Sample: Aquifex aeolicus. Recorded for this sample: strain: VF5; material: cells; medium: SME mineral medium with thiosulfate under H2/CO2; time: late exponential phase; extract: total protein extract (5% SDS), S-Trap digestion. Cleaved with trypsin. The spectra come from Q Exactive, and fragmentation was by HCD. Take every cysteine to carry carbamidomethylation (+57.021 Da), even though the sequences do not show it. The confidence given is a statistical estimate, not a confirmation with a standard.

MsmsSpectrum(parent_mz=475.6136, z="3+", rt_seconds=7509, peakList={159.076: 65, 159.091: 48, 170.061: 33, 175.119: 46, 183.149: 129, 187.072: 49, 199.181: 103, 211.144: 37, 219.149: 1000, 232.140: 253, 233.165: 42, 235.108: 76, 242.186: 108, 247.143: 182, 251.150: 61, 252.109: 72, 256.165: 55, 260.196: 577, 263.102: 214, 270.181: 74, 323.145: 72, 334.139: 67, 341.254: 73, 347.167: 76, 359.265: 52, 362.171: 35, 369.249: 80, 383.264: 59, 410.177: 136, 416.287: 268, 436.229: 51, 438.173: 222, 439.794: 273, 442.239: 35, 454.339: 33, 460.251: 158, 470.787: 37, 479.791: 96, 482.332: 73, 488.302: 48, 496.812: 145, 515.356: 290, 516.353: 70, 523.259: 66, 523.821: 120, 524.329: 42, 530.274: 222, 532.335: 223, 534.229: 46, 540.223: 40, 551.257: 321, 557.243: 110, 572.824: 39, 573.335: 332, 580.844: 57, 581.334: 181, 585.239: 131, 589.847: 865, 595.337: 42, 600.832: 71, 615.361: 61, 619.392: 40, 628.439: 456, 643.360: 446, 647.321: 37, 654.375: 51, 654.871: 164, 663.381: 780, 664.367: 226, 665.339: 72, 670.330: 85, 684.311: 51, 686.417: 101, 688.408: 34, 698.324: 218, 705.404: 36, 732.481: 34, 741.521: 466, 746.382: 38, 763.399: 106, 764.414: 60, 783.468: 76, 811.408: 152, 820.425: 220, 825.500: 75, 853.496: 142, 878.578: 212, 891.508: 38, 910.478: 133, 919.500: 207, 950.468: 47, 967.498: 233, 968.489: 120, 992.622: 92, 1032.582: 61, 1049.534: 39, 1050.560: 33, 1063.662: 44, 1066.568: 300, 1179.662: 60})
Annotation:
159.08 DA-CO internal
187.07 DA internal
219.15 a2
235.11 FD-CO internal
242.19 y2-H2O
247.14 b2
251.15 HL internal
252.11 NH internal
256.17 VGV internal
260.20 y2
263.10 FD internal
270.18 IVG internal
323.15 ANH internal
334.14 FDA internal
341.25 y3-H2O
359.27 y3
362.17 b3
369.25 IVGV internal
383.26 LIVG internal
416.29 y4
436.23 ANHL internal
438.17 DANH internal
439.79 y8²⁺
488.30 y9-NH3²⁺
496.81 y9²⁺
515.36 y5
523.82 y10-NH3²⁺
532.34 y10²⁺
580.84 y11-H2O²⁺
581.33 y11-NH3²⁺
589.85 y11²⁺
628.44 y6
654.38 y12-H2O²⁺
654.87 y12-NH3²⁺
663.38 y12²⁺
684.31 b6
741.52 y7
878.58 y8
910.48 b8
992.62 y9
1049.53 b10-NH3
1063.66 y10
1066.57 b10
Possible sequences:
1) VFDANHLIVGVLK, 0.99
Precursor mass error: +0.2 ppm | Intensity explained: 59% | Bond coverage: 11 of 12 | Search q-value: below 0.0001 | Protein match: Isoleucine--tRNA ligase (ileS, O66651) | Location: 389-401 | Species: Aquifex aeolicus